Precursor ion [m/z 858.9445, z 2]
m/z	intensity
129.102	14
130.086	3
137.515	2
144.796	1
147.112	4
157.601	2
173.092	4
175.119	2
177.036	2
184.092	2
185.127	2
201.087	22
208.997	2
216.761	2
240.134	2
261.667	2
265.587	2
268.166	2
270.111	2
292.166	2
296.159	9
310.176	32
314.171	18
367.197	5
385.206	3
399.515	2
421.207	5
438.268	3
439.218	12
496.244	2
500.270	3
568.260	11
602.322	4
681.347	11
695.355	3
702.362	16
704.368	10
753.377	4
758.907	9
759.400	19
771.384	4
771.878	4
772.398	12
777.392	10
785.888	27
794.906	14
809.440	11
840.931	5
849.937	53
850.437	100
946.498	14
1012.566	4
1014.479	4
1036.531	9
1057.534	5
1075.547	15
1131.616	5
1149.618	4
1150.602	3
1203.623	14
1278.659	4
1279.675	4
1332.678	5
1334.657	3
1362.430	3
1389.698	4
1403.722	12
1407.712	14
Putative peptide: EALAEKEHKLEEYK
Confidence: 0.99
Modified residues: none
Molecular formula: C76H121N19O26
Precursor mass error: +0.8 ppm
Bond coverage: 12 of 13
Source protein: Regulation of nuclear pre-mRNA domain-containing protein 1A (RPRD1A, Q96P16)
Measured neutral mass: 1715.874 Da
Order taken from the database: E1-A2
Peak identities: y1-18 at 129.102, y1-17 at 130.086, y1 at 147.112, a2 at 173.092, internal AL at 185.127, b2 at 201.087, y2-18 at 292.166, b3-18 at 296.159, y2 at 310.176, b3 at 314.171, b4-18 at 367.197, b4 at 385.206, y3-18 at 421.207, y3 at 439.218, b5-18 at 496.244, internal KLEE at 500.270, y4 at 568.260, y9(2+) at 602.322, y5 at 681.347, b12-18(2+) at 695.355, y11(2+) at 702.362, b12(2+) at 704.368, b7-18 at 753.377, y12(2+) at 758.907, b7 at 771.384, b13(2+) at 785.888, y6 at 809.440, precursor-18(2+) at 849.937, precursor-17(2+) at 850.437, y7 at 946.498, b9 at 1036.531, y8-18 at 1057.534, y8 at 1075.547, b10-18 at 1131.616, b10 at 1149.618, y9 at 1203.623, b11 at 1278.659, y10 at 1332.678, b12-18 at 1389.698, y11 at 1403.722, b12 at 1407.712

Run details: The analysed material came from Homo sapiens. Protein cleavage by trypsin. Fragmentation technique: HCD.